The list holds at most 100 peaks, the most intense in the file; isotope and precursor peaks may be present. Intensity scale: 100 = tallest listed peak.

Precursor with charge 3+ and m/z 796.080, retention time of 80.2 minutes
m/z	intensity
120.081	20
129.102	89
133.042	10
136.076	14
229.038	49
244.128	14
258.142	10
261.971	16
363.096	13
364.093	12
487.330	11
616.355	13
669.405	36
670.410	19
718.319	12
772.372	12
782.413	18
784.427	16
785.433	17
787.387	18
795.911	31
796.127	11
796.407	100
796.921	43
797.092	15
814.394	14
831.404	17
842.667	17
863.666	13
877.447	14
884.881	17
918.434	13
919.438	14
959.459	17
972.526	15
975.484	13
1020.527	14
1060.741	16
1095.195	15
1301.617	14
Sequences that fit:
- KEAALTSEEVGADLEQVEVLQK (probable, 90%)
Explained intensity: 22%
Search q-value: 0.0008
Observed mass: 2385.218 Da
Residues whose order the peaks leave open: K1-E2, A3-E9, V10-D13, Q16-V17, E18-K22
Ion assignments: y1-H2O at 129.102, b9 at 959.459, y8 at 972.526, b13 at 1301.617, y19-H2O++ at 1020.527, y5 at 616.355, b15++ at 772.372, b2 at 258.142

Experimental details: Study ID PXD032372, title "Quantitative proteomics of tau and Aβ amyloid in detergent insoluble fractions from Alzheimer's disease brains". Organism: Homo sapiens. Sample conditions: material: frontal cortex; clinical group: Alzheimer's disease. enzyme=Lys-N. Setup: Orbitrap Eclipse, HCD.